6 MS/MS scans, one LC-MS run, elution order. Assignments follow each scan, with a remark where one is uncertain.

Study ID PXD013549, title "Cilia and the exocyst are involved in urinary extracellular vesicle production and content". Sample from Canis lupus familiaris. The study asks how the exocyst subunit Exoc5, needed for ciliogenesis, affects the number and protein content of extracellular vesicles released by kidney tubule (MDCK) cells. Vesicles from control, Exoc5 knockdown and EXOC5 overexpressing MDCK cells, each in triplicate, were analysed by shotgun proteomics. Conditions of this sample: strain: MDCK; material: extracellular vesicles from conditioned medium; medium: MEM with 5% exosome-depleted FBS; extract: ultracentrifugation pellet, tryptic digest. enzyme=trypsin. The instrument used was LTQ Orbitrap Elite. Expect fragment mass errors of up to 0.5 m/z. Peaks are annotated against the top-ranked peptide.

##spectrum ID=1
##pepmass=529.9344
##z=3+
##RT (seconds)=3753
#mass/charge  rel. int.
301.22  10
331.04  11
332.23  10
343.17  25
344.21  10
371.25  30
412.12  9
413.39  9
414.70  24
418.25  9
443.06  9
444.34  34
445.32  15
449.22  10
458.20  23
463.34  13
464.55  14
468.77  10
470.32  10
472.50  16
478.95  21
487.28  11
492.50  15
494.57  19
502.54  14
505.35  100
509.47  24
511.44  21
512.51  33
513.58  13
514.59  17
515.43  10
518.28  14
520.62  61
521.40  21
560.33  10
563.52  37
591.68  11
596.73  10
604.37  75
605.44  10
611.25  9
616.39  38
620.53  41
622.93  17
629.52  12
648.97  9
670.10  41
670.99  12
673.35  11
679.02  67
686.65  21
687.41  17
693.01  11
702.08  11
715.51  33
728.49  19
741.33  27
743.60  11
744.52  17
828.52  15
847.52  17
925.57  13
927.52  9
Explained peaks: {"444.34": "y_4+", "604.37": "y_5+ +C[Carbamidomethyl]", "741.33": "y_6+ +H", "371.25": "y_6++", "927.52": "y_7+ +W", "464.55": "y_7++", "563.52": "y_9++ +PT", "620.53": "y_10++ +N", "702.08": "y_11++ +Y", "463.34": "b_3+ +[Carbamidomethyl]-KYN", "560.33": "b_4+ +P", "847.52": "b_6+ +TW", "629.52": "b_9++ +HC[Carbamidomethyl]I", "679.02": "b_10++ +V", "670.10": "b_10-H2O++", "605.44": "y_5+ M+1"}
Call: [Carbamidomethyl]-KYNPTWHC[Carbamidomethyl]IVGR
How sure: 0.55
Other contenders: K[Carbamidomethyl]YNPTWHC[Carbamidomethyl]IVGR, 0.20
Positional isomers that this scan does not fully resolve.

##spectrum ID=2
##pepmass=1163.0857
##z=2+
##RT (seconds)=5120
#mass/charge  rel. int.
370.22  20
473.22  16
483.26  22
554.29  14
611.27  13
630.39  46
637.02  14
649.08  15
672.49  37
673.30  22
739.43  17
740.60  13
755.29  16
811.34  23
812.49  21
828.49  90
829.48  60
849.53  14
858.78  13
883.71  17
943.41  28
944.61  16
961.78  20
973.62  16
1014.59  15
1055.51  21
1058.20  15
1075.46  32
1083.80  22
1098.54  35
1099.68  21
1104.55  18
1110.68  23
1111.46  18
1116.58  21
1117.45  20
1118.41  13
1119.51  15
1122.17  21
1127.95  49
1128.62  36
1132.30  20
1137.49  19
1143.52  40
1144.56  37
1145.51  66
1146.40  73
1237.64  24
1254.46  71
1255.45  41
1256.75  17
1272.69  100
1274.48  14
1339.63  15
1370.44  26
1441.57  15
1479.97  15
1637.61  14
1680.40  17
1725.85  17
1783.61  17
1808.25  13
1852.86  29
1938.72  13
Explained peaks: {"473.22": "y_4+", "672.49": "y_6+ +AQ", "828.49": "y_7+ +R", "943.41": "y_8+ +D", "1143.52": "y_10+ +AE", "1272.69": "y_11+ +E", "637.02": "y_11++", "370.22": "b_3+ +[Carbamidomethyl]-IQA", "483.26": "b_4+ +L", "611.27": "b_5+ +Q", "739.43": "b_6+ +Q", "1852.86": "b_16+", "811.34": "y_7-NH3+", "1055.51": "y_9-NH3+", "1441.57": "y_13-NH3+", "849.53": "b_7-H2O+", "829.48": "y_7+ M+1", "1144.56": "y_10+ M+1"}
Call: [Carbamidomethyl]-IQALQQQADEAEDRAQGLQR
How sure: 0.75

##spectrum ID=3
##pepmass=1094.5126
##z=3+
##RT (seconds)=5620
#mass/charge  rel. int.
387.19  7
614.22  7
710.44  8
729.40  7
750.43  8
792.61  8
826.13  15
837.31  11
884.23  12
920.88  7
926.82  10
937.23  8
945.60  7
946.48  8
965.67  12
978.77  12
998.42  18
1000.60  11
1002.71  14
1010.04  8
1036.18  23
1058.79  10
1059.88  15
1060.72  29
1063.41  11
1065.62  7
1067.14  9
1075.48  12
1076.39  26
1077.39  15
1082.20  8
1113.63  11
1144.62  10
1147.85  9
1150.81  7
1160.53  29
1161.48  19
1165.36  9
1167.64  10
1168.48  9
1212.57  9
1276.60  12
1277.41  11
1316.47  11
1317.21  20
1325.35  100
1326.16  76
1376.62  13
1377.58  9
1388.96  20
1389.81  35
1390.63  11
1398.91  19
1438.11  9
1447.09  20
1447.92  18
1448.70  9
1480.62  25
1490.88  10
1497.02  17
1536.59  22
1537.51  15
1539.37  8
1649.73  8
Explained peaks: {"750.43": "y_6+", "837.31": "y_7+ +S", "1000.60": "y_8+ +Y", "1160.53": "y_9+ +C[Carbamidomethyl]", "1376.62": "y_11+ +TD", "1536.59": "y_12+ +C[Carbamidomethyl]", "1649.73": "y_13+ +L", "1167.64": "y_19++", "1276.60": "y_21++ +FA", "1325.35": "y_22++ +P", "1447.09": "y_24++ +DK", "387.19": "b_4+", "945.60": "b_9+", "1144.62": "b_11+ +AK", "1002.71": "b_18++", "937.23": "y_15-H2O++", "710.44": "b_7-NH3+", "1212.57": "b_21-H2O++", "1161.48": "y_9+ M+1", "1377.58": "y_11+ M+1", "1537.51": "y_12+ M+1"}
Call: SSLVDKPFAAKEDQLLC[Carbamidomethyl]TDC[Carbamidomethyl]YSHEYSSK as its M+3 isotope
How sure: 0.95
PTMs: carbamidomethylation on C17 and carbamidomethylation on C20
Matched intensity: 36%
Protein match: Four and a half LIM domains 2 (FHL2, A0A8C0PHY3)

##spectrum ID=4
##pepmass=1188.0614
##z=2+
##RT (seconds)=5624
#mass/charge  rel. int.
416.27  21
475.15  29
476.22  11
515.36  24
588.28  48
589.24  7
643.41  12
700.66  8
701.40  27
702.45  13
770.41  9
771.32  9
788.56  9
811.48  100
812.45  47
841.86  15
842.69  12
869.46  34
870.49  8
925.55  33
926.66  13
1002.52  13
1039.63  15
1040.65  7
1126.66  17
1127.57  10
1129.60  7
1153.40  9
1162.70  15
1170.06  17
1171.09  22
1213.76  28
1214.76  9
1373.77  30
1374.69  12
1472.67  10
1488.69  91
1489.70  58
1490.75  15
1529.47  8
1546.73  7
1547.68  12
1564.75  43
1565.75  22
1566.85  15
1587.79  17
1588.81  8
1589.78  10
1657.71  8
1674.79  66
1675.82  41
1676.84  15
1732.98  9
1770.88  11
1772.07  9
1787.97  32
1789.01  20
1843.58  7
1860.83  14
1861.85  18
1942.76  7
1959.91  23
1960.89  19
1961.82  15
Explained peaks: {"416.27": "y_3+ +QLR", "515.36": "y_4+ +V", "643.41": "y_5+ +Q", "811.48": "y_7+ +PA", "925.55": "y_8+ +N", "1039.63": "y_9+ +N", "1126.66": "y_10+ +S", "1213.76": "y_11+ +S", "1373.77": "y_12+ +C[Carbamidomethyl]", "1488.69": "y_13+ +D", "1587.79": "y_14+ +V", "1674.79": "y_15+ +S", "1787.97": "y_16+ +L", "475.15": "b_3+ +[Carbamidomethyl]-C[Carbamidomethyl]QE", "588.28": "b_4+ +I", "701.40": "b_5+ +L", "788.56": "b_6+ +S", "1002.52": "b_8+ +VD", "1162.70": "b_9+ +C[Carbamidomethyl]", "1564.75": "b_13+", "1860.83": "b_16+ +PAQ", "1959.91": "b_17+ +V", "1657.71": "y_15-NH3+", "1770.88": "y_16-NH3+", "770.41": "b_6-H2O+", "869.46": "b_7-H2O+", "1546.73": "b_13-H2O+", "1547.68": "b_13-NH3+", "1942.76": "b_17-NH3+", "476.22": "b_3+ M+1", "589.24": "b_4+ M+1", "702.45": "b_5+ M+1", "812.45": "y_7+ M+1", "926.66": "y_8+ M+1", "1040.65": "y_9+ M+1", "1127.57": "y_10+ M+1", "1214.76": "y_11+ M+1", "1374.69": "y_12+ M+1", "1489.70": "y_13+ M+1", "1565.75": "b_13+ M+1", "1588.81": "y_14+ M+1", "1675.82": "y_15+ M+1", "1772.07": "y_16-NH3+ M+1", "1789.01": "y_16+ M+1", "1861.85": "b_16+ M+1", "1960.89": "b_17+ M+1"}
Call: [Carbamidomethyl]-C[Carbamidomethyl]QEILSVDC[Carbamidomethyl]SSNNPAQVQLR
How sure: 0.70

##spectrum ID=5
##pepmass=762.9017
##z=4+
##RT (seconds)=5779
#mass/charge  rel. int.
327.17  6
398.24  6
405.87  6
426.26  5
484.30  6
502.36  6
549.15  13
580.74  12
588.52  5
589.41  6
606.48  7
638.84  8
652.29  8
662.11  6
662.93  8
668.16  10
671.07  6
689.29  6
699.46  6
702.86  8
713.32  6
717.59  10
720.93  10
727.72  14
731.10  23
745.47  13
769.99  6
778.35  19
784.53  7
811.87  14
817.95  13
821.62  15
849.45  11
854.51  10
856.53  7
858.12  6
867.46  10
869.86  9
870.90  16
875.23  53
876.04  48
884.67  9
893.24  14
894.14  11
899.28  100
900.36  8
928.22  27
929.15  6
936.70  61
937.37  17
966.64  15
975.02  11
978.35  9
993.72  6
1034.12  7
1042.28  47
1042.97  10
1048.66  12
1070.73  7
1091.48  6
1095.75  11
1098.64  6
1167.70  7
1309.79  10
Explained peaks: {"589.41": "y_5+", "717.59": "y_6+ +Q", "720.93": "y_12++", "870.90": "y_15++ +GEN", "928.22": "y_16++ +N", "1042.28": "y_18++ +EV", "1091.48": "y_19++ +V", "817.95": "y_21+++ +RL", "875.23": "y_23+++ +GD", "899.28": "y_24+++ +A", "936.70": "y_25+++ +L", "426.26": "b_5+", "867.46": "b_9+", "966.64": "b_10+ +V", "1095.75": "b_11+ +E", "699.46": "y_6-H2O+", "849.45": "b_9-H2O+", "398.24": "a_5+", "778.35": "b_22+++ or y_13++", "854.51": "y_7+ or b_17++"}
Call: AGLLAGDRLVEVNGENVEKETHQQ[Deamidated]VVSR
How sure: 0.30
Other contenders: AGLLAGDRLVEVNGENVEKETHQ[Deamidated]QVVSR, 0.20; AGLLAGDRLVEVN[Deamidated]GENVEKETHQQVVSR, 0.20; AGLLAGDRLVEVNGEN[Deamidated]VEKETHQQVVSR, 0.10
Positional isomers that this scan does not fully resolve.

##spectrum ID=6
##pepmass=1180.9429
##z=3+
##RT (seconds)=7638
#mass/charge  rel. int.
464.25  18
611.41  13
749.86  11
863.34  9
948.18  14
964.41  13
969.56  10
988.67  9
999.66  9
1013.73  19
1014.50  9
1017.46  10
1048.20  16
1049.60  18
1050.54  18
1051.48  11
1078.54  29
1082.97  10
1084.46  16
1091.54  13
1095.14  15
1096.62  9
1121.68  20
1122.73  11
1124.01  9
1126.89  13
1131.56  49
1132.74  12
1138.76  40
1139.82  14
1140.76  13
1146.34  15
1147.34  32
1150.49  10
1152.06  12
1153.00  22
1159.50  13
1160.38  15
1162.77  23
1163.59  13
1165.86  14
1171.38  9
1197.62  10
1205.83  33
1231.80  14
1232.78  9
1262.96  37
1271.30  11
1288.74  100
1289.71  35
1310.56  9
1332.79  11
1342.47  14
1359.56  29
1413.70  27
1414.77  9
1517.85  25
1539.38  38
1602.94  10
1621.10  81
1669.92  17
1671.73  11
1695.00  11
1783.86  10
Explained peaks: {"464.25": "y_3+ +YPK[Carbamidomethyl]", "863.34": "y_7+", "1078.54": "y_9+ +SQ", "1288.74": "y_11+ +PI", "1359.56": "y_12+ +A", "1517.85": "y_14+ +AS", "1121.68": "y_21++", "1205.83": "y_23++ +PA", "1262.96": "y_24++ +N", "1017.46": "b_10+", "1131.56": "b_11+ +N", "1413.70": "b_14+ +PAN", "1695.00": "b_17+ +PAI", "948.18": "b_19++ +LS", "1048.20": "b_21++ +EA", "1091.54": "b_22++ +S", "1539.38": "b_31++", "1621.10": "b_32++ +Y", "1332.79": "y_26-H2O++", "1132.74": "b_11+ M+1", "1289.71": "y_11+ M+1", "1414.77": "b_14+ M+1"}
Call: VLQAQTAFSANPANPAILSEASAPISQDGNLYPK[Carbamidomethyl]
How sure: 0.30